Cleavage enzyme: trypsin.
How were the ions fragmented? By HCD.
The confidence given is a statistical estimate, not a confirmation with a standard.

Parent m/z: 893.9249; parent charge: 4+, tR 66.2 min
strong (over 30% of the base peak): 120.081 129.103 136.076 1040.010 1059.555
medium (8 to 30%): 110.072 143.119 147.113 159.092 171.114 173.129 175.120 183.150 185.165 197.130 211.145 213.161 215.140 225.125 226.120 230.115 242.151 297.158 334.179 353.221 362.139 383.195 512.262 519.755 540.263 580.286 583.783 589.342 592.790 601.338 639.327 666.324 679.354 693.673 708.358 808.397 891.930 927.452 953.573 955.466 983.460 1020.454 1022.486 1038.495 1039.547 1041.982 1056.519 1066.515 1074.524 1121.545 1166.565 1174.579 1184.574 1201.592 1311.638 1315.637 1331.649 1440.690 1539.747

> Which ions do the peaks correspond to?
110.072: imm. H; 120.081: imm. F; 136.076: imm. Y; 143.119: a2; 159.092: imm. W; 171.114: b2; 175.120: y1; 185.165: internal IV-CO; 213.161: internal IV; 226.120: internal PQ; 230.115: internal TQ; 297.158: b4-H2O; 519.755: b10-H2O(2+); 540.263: internal PQAGW; 580.286: b6; 583.783: b11-H2O(2+); 592.790: b11(2+); 639.327: internal PQAGWV; 666.324: b12(2+); 679.354: b7; 693.673: y18(3+); 808.397: b8; 891.930: y15(2+); 927.452: y16(2+); 955.466: b9; 1038.495: b10-H2O; 1040.010: y18(2+); 1056.519: b10; 1059.555: y9; 1121.545: y19(2+); 1166.565: b11-H2O; 1174.579: y10; 1184.574: b11; 1311.638: y11; 1331.649: b12; 1440.690: y12; 1539.747: y13

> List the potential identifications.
{"AVGSHQVEFTQFYPQAGWVEHDPMEIVESVR": 0.99}

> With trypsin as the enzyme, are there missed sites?
No site was missed.

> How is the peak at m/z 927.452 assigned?
The peak at m/z 927.452 is y16(2+): the last 16 residues (AGWVEHDPMEIVESVR), charge 2+.

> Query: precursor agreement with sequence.
The theoretical m/z is 893.9280, which gives an error of -3.5 ppm.

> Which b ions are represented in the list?
b2, b6, b7, b8, b9, b10, b11 and b12.